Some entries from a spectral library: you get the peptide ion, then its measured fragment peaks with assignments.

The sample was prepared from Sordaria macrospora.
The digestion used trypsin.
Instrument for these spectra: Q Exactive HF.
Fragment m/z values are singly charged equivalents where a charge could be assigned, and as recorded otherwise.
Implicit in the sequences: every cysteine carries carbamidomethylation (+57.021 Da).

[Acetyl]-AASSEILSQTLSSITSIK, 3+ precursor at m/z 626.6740
130.087 2 y1-17
131.082 1 internal AS-28
133.087 3
136.076 3
141.067 2 internal AS-18
141.104 1
147.113 7 y1
157.062 6 internal SS-18
159.078 4 internal AS
159.092 4
171.077 2 internal TS-18
173.129 6 internal LS-28
175.072 2 internal SS
183.114 2 internal LS-18
185.093 38 b2
185.111 2
186.124 2
187.145 6 internal TL-28
189.088 2 internal TS
197.130 2 internal TL-18
199.073 5 internal SE-18
199.181 7 internal IL-28
201.124 6 internal LS
210.090 1
212.104 4
213.091 1
214.119 2
215.139 9 internal TL
216.098 8 internal SQ
217.082 15 internal SE
225.122 2 internal EI-18
226.121 2
227.176 6 internal IL
228.098 2
243.134 8 internal EI
244.131 7 a3
254.115 13 b3-18
260.198 5 y2
270.147 2
272.125 16 b3
284.163 4 internal TLS-18
286.104 10 internal SSE-18
299.137 6
302.171 5 internal TLS
304.115 12 internal SSE
323.137 10
330.165 13 internal SEI
341.145 15 b4-18
347.228 10 y3
353.184 2
357.141 4
359.159 2 b4
371.194 5
375.153 4 internal ASSE
389.204 6 internal TLSS
399.190 5
412.220 6
417.202 11 internal SSEI
430.230 3 internal LSQT
440.215 7
448.277 26 y4
452.181 5
458.226 4
466.270 2
470.188 29 b5-18
480.232 1
484.282 1
488.194 13
497.751 2
512.271 1
530.292 8
553.303 4
561.363 10 y5
571.309 5
583.277 6 b6-18
601.284 16 b6
630.370 2
648.394 28 y6
654.357 2
672.350 2
714.374 2 b7
717.410 3 y7-18
735.427 100 y7
801.395 2 b8
828.414 2
848.511 43 y8
917.458 2
931.540 2 y9-18
949.558 49 y9
1060.588 5 y10-17
1061.573 2
1077.611 11 y10
1129.615 1
1146.635 21 y11-18
1164.644 37 y11
1259.719 6 y12-18
1260.703 2 y12-17
1277.735 17 y12
1351.876 2
1352.302 2
Probability: 99%

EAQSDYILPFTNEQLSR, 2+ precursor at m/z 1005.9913
173.129 2
183.076 2 b2-18
233.129 1
262.151 2 y2
277.151 1
311.135 10 b3-18
329.144 3 b3
331.124 2 internal QSD
366.128 4 internal SDY
389.180 4
402.163 1 internal AQSD
477.163 3
479.214 3 internal SDYI
495.177 5
503.293 2 y4
513.195 6 b5-18
531.205 2 b5
590.248 2
664.336 1
676.255 4 b6-18
694.267 5 b6
746.370 2 y6
779.358 3 a7
790.330 2 b7-17
798.899 1
807.355 5 b7
820.418 1
847.425 3 y7
848.415 1
878.435 3
920.435 1 b8
991.514 3
994.486 1 y8
1073.520 4 y9-18
1091.549 100 y9
1120.553 2
1187.613 2 y10-17
1204.634 40 y10
1206.623 3
1317.718 15 y11
1420.662 1
1480.781 6 y12
1481.759 3
1530.711 1
1595.790 3 y13
1596.818 2
1682.832 8 y14
Probability: 99%

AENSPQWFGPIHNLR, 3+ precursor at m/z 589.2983
129.103 42
130.087 11
136.076 63
143.118 16
147.113 18
155.081 17
159.091 27 imm(W)
166.086 16
169.098 13
173.092 43 a2
173.129 11
175.119 35 y1
181.097 13
183.149 15
185.166 15
186.125 9
187.144 60
189.087 9
199.072 9
199.180 10
201.087 32 b2
201.123 20
213.087 16
213.160 11
215.139 22
217.083 17
223.156 18
226.119 35
229.118 14
233.165 15
245.076 30
246.156 17
248.161 9
251.151 14
268.166 14 internal GPI
272.175 16
312.153 10
388.220 9
392.144 26
402.245 9 y3
412.200 14 internal PQW
430.237 14
439.234 10
447.258 28
467.225 9
479.260 9
503.257 75
505.249 9
511.250 11
518.751 14
519.269 13
524.318 18
539.308 21 y4
558.302 35
580.311 15
607.320 26
610.321 55
616.345 44
630.347 18
637.408 14
638.412 14
671.390 15
672.388 31
704.355 15
712.329 10
717.366 21 y12-18^2
720.406 17
723.401 9
744.400 12
749.445 25 y6
762.370 22
770.475 17
776.376 9
785.479 13
801.419 12
802.428 15
806.467 100 y7
810.393 9
817.431 10
825.419 10
845.467 11
850.484 9
861.478 9
877.452 11
880.404 13
932.527 11
940.439 11
950.480 14
953.533 69 y8
963.525 29
964.513 18
965.502 9
1023.478 12
1036.496 16
1077.552 12
1139.611 65 y9
1250.639 22 y10-17
1316.657 19
1364.725 50 y11
1451.745 14 y12
Probability: 99%